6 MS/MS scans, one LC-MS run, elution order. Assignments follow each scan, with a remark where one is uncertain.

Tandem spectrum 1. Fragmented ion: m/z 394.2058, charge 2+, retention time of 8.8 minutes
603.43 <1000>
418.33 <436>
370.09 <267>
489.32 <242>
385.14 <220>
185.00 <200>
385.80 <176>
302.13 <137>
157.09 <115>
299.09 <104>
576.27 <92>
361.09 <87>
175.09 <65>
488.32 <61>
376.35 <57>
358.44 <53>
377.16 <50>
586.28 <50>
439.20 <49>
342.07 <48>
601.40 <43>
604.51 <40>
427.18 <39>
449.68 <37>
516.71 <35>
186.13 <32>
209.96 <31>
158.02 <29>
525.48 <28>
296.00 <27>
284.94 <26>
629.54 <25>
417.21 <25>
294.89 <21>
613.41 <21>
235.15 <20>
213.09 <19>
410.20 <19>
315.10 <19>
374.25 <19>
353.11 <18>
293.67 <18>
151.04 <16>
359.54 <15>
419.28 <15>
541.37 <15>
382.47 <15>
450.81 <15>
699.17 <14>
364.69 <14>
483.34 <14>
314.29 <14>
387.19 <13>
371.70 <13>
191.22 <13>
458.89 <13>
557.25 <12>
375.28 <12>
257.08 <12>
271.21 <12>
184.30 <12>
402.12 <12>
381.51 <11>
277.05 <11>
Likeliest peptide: ALNAGGER
Assignment confidence: good
Calculated monoisotopic mass: 786.3984 Da; Mass error: -1.7 ppm; Precursor neutral mass: 786.397 Da
Peaks accounted for:
603.43 <1000> <y6>
418.33 <436> <y4>
370.09 <267> <b4>
489.32 <242> <y5>
385.14 <220> <prec-H2O++>
185.00 <200> <b2>
385.80 <176> <?>
302.13 <137> <y6++>
157.09 <115> <a2 or y1-H2O>
299.09 <104> <b3>
576.27 <92> <?>
361.09 <87> <y3>
175.09 <65> <y1>
488.32 <61> <?>
376.35 <57> <?>
358.44 <53> <?>
377.16 <50> <?>
586.28 <50> <y6-NH3>
439.20 <49> <?>
342.07 <48> <?>
601.40 <43> <?>
604.51 <40> <y6 isotope>
427.18 <39> <b5>
449.68 <37> <?>
516.71 <35> <?>
186.13 <32> <?>
209.96 <31> <?>
158.02 <29> <?>
525.48 <28> <?>
296.00 <27> <?>
284.94 <26> <?>
629.54 <25> <?>
417.21 <25> <?>
294.89 <21> <?>
613.41 <21> <b7>
235.15 <20> <?>
213.09 <19> <?>
410.20 <19> <?>
315.10 <19> <?>
374.25 <19> <?>
353.11 <18> <?>
293.67 <18> <?>
151.04 <16> <?>
359.54 <15> <?>
419.28 <15> <y4 isotope>
541.37 <15> <?>
382.47 <15> <?>
450.81 <15> <?>
699.17 <14> <?>
364.69 <14> <?>
483.34 <14> <?>
314.29 <14> <?>
387.19 <13> <?>
371.70 <13> <?>
191.22 <13> <?>
458.89 <13> <?>
557.25 <12> <?>
375.28 <12> <?>
257.08 <12> <?>
271.21 <12> <?>
184.30 <12> <?>
402.12 <12> <?>
381.51 <11> <?>
277.05 <11> <?>

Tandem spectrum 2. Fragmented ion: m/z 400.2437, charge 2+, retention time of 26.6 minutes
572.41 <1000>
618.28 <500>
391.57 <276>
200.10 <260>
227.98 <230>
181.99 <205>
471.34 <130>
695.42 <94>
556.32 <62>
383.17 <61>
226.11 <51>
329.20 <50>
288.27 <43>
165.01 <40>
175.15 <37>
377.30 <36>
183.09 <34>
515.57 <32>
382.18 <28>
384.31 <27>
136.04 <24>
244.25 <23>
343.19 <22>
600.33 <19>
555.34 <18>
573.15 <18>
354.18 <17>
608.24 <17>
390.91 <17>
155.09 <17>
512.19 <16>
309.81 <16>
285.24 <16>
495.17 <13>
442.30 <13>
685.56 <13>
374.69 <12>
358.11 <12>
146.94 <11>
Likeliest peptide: NLGNLLR
Assignment confidence: good
Calculated monoisotopic mass: 798.4712 Da; Mass error: +2.1 ppm; Precursor neutral mass: 798.473 Da
Peaks accounted for:
572.41 <1000> <y5>
618.28 <500> <?>
391.57 <276> <prec-H2O++>
200.10 <260> <a2>
227.98 <230> <?>
181.99 <205> <?>
471.34 <130> <?>
695.42 <94> <?>
556.32 <62> <?>
383.17 <61> <?>
226.11 <51> <?>
329.20 <50> <?>
288.27 <43> <y2>
165.01 <40> <?>
175.15 <37> <y1>
377.30 <36> <?>
183.09 <34> <?>
515.57 <32> <?>
382.18 <28> <b4-NH3>
384.31 <27> <?>
136.04 <24> <?>
244.25 <23> <?>
343.19 <22> <y6++>
600.33 <19> <?>
555.34 <18> <?>
573.15 <18> <?>
354.18 <17> <?>
608.24 <17> <?>
390.91 <17> <?>
155.09 <17> <?>
512.19 <16> <?>
309.81 <16> <?>
285.24 <16> <?>
495.17 <13> <?>
442.30 <13> <?>
685.56 <13> <?>
374.69 <12> <?>
358.11 <12> <?>
146.94 <11> <?>

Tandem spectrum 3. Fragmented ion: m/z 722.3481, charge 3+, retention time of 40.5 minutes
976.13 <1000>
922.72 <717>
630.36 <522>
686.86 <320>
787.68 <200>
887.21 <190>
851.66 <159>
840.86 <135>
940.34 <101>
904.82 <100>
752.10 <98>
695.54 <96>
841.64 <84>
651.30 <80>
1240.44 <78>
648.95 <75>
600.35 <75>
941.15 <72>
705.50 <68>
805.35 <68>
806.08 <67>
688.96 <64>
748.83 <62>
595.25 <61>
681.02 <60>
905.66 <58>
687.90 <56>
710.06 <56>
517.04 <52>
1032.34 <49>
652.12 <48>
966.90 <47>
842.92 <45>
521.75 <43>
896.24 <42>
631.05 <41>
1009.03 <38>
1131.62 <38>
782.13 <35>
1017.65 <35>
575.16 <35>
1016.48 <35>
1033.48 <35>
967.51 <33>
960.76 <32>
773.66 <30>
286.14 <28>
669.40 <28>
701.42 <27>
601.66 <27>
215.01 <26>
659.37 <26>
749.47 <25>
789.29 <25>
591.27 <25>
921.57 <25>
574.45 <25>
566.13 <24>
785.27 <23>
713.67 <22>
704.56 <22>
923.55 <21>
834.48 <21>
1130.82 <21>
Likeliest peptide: no peptide assigned
Precursor neutral mass: 2164.022 Da

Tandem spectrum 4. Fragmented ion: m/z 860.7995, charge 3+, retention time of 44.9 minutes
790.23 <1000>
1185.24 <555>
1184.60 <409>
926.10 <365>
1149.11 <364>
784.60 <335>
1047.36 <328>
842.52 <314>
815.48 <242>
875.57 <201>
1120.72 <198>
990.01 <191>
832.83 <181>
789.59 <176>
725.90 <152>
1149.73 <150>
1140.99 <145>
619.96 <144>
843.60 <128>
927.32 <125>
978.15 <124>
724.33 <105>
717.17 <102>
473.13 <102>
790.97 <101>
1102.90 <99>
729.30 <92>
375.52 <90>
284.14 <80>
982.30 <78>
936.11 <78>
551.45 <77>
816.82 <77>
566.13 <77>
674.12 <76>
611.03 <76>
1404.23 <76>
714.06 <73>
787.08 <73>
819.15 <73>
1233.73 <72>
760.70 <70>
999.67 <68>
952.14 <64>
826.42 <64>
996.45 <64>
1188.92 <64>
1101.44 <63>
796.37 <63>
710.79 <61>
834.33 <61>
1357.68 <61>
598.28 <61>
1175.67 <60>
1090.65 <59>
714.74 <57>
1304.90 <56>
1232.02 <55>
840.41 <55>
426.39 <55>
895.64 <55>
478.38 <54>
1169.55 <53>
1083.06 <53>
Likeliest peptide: VIAGFNQTLDAVIHPINEASETLK
Assignment confidence: good
Calculated monoisotopic mass: 2579.3595 Da; Mass error: +6.6 ppm; Precursor neutral mass: 2579.377 Da
Peaks accounted for:
790.23 <1000> <y22+++>
1185.24 <555> <?>
1184.60 <409> <y22++>
926.10 <365> <y17++>
1149.11 <364> <y21++>
784.60 <335> <?>
1047.36 <328> <y19++>
842.52 <314> <?>
815.48 <242> <?>
875.57 <201> <y16++>
1120.72 <198> <y20++>
990.01 <191> <y18++>
832.83 <181> <?>
789.59 <176> <?>
725.90 <152> <y13++>
1149.73 <150> <?>
1140.99 <145> <?>
619.96 <144> <y11++>
843.60 <128> <?>
927.32 <125> <?>
978.15 <124> <?>
724.33 <105> <?>
717.17 <102> <y13-H2O++>
473.13 <102> <y4-NH3 or b9++>
790.97 <101> <?>
1102.90 <99> <?>
729.30 <92> <?>
375.52 <90> <?>
284.14 <80> <b3>
982.30 <78> <?>
936.11 <78> <?>
551.45 <77> <y10++>
816.82 <77> <?>
566.13 <77> <?>
674.12 <76> <?>
611.03 <76> <?>
1404.23 <76> <?>
714.06 <73> <?>
787.08 <73> <?>
819.15 <73> <y15++>
1233.73 <72> <?>
760.70 <70> <?>
999.67 <68> <?>
952.14 <64> <?>
826.42 <64> <?>
996.45 <64> <?>
1188.92 <64> <?>
1101.44 <63> <?>
796.37 <63> <?>
710.79 <61> <?>
834.33 <61> <?>
1357.68 <61> <?>
598.28 <61> <?>
1175.67 <60> <y22-H2O++>
1090.65 <59> <?>
714.74 <57> <?>
1304.90 <56> <?>
1232.02 <55> <?>
840.41 <55> <?>
426.39 <55> <?>
895.64 <55> <?>
478.38 <54> <?>
1169.55 <53> <?>
1083.06 <53> <?>

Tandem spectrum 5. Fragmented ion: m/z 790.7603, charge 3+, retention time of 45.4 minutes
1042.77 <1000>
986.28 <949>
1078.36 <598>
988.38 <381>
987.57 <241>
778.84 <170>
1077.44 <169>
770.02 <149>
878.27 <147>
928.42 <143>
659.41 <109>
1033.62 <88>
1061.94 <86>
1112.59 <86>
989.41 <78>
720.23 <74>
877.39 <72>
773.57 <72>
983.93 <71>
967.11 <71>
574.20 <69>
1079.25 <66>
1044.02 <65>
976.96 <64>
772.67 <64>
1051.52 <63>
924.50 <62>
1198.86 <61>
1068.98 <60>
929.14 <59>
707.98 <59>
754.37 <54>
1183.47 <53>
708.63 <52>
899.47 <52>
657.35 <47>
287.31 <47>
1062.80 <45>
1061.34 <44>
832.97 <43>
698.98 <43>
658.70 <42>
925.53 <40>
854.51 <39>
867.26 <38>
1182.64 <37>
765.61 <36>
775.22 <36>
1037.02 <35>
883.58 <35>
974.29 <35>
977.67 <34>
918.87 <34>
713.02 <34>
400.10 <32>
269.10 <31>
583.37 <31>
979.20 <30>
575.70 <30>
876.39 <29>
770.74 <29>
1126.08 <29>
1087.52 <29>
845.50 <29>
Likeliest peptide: NTAIDTPIVITEAEAGLWAKEK
Assignment confidence: good
Calculated monoisotopic mass: 2369.2478 Da; Mass error: +4.7 ppm; Precursor neutral mass: 2369.259 Da
Peaks accounted for:
1042.77 <1000> <y19++>
986.28 <949> <y18++>
1078.36 <598> <y20++>
988.38 <381> <?>
987.57 <241> <?>
778.84 <170> <?>
1077.44 <169> <?>
770.02 <149> <?>
878.27 <147> <y16++>
928.42 <143> <y17++>
659.41 <109> <?>
1033.62 <88> <y19-H2O++>
1061.94 <86> <?>
1112.59 <86> <b21++>
989.41 <78> <?>
720.23 <74> <?>
877.39 <72> <?>
773.57 <72> <?>
983.93 <71> <?>
967.11 <71> <?>
574.20 <69> <?>
1079.25 <66> <?>
1044.02 <65> <?>
976.96 <64> <?>
772.67 <64> <?>
1051.52 <63> <?>
924.50 <62> <?>
1198.86 <61> <?>
1068.98 <60> <?>
929.14 <59> <?>
707.98 <59> <?>
754.37 <54> <?>
1183.47 <53> <?>
708.63 <52> <?>
899.47 <52> <?>
657.35 <47> <?>
287.31 <47> <b3>
1062.80 <45> <?>
1061.34 <44> <?>
832.97 <43> <?>
698.98 <43> <?>
658.70 <42> <?>
925.53 <40> <?>
854.51 <39> <?>
867.26 <38> <?>
1182.64 <37> <?>
765.61 <36> <?>
775.22 <36> <?>
1037.02 <35> <?>
883.58 <35> <?>
974.29 <35> <?>
977.67 <34> <?>
918.87 <34> <?>
713.02 <34> <?>
400.10 <32> <b4>
269.10 <31> <b3-H2O>
583.37 <31> <?>
979.20 <30> <?>
575.70 <30> <?>
876.39 <29> <?>
770.74 <29> <?>
1126.08 <29> <?>
1087.52 <29> <?>
845.50 <29> <?>

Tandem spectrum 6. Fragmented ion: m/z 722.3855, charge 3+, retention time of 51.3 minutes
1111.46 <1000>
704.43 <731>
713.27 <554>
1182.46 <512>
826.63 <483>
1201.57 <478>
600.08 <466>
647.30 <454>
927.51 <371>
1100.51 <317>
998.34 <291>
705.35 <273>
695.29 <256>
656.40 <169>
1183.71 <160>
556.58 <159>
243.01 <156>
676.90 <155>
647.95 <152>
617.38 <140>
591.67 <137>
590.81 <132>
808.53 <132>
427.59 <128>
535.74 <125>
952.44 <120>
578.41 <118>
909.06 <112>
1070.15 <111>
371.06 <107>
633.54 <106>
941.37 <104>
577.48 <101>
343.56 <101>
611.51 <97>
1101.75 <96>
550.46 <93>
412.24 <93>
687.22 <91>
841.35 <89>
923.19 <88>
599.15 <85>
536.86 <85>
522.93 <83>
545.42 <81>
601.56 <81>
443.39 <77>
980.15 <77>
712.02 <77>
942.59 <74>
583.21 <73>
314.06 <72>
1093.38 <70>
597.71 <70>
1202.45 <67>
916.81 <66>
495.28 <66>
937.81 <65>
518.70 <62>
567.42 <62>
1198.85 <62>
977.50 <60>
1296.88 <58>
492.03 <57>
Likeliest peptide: no confident match
Precursor neutral mass: 2164.135 Da

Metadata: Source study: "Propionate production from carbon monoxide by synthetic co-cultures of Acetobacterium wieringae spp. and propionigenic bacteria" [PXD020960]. The study covers Acetobacterium wieringae and Anaerotignum neopropionicum DSM 3847. The study asks how a synthetic co-culture of the carboxydotrophic acetogen Acetobacterium wieringae strain JM and the propionigenic Anaerotignum neopropionicum converts carbon monoxide into propionate. Co-cultures grown on CO with acetate were sampled for proteomics at the acetogenic phase (day 4) and at later propionigenic phases (days 11 and 15); gel lanes were cut into slices and measured separately. Sample conditions: strain: Acetobacterium wieringae strain JM + Anaerotignum neopropionicum DSM 3847; material: cell pellet; treatment: carbon monoxide with 20 mM acetate; medium: basal medium with 1 mM formate, 0.1 g/L yeast extract, 20 mM acetate, CO/N2/CO2 (50:30:20) headspace; time: day 4; extract: SDS lysate, in-gel trypsin digest; fraction: gel slice 1. The peptides come from proteins digested with trypsin. Acquisition details: instrument LTQ Orbitrap, fragmentation CID. Low-resolution MS/MS; allow 0.5 m/z on fragment masses.